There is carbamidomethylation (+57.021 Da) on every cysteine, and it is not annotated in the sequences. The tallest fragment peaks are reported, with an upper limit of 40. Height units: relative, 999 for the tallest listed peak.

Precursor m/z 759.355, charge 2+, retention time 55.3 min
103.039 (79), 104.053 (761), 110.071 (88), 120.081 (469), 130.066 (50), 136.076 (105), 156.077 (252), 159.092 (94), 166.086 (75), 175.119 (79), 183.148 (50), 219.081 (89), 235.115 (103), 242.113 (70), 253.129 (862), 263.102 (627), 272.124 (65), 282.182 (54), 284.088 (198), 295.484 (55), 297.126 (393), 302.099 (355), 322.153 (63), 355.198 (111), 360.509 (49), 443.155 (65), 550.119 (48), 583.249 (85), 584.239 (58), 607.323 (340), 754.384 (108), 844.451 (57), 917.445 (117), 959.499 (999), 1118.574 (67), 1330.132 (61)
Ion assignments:
110.07 → imm. H
120.08 → imm. F
136.08 → imm. Y
156.08 → y1
159.09 → imm. W
242.11 → int. PSG
253.13 → y2
284.09 → b3-H2O
302.10 → b3
355.20 → int. PSGL
583.25 → b5-H2O
607.32 → y6
754.38 → y7
917.45 → y8
Possible sequences: {"EGDLWYFPSGLPH": "about even", "EGDLWYFPSGIPH": "about even"}
These differ only by I and L, which have the same mass.
Neutral mass: 1516.695 Da

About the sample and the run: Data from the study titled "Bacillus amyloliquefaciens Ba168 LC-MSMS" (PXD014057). The material is from Bacillus amyloliquefaciens. Culture supernatant proteins precipitated with ammonium sulfate, FASP digestion with trypsin, C18 desalting; nanoLC-MS/MS on C18 (60 min gradient) with Q Exactive, positive mode, data-dependent top10 HCD. Conditions of this sample: strain: Ba168 (CGMCC 6462); material: culture supernatant proteins; medium: inorganic nitrogen medium (glucose, ammonium sulfate); time: 72 h; extract: ammonium sulfate precipitate, tryptic digest. Digestion: trypsin. Spectra were acquired on Q Exactive.